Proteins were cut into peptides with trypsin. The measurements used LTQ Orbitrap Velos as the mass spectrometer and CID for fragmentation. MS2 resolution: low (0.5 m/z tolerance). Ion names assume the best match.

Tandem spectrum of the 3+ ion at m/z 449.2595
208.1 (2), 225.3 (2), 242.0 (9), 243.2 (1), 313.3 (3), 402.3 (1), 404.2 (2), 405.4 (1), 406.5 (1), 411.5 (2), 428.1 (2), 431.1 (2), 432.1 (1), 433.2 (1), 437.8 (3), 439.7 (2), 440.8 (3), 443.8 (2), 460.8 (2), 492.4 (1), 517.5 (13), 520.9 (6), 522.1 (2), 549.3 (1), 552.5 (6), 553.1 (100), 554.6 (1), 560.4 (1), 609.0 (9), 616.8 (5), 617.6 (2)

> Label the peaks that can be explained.
404.2 = y6^2, 460.8 = y7^2 +L, 517.5 = y8^2 +I, 553.1 = y9^2 +A, 616.8 = y10^2 +Q, 242.0 = b2 +LQ, 313.3 = b3 +A, 520.9 = b9-18^2

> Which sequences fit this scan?
LQAILKPM[+15.9949]M[+15.9949]LR (very high, 99%)

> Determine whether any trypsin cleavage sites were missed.
None.

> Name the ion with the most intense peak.
m/z 553.1, ion y9^2, the last 9 residues (AILKPMMLR), charge 2+.

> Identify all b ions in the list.
b2 and b3.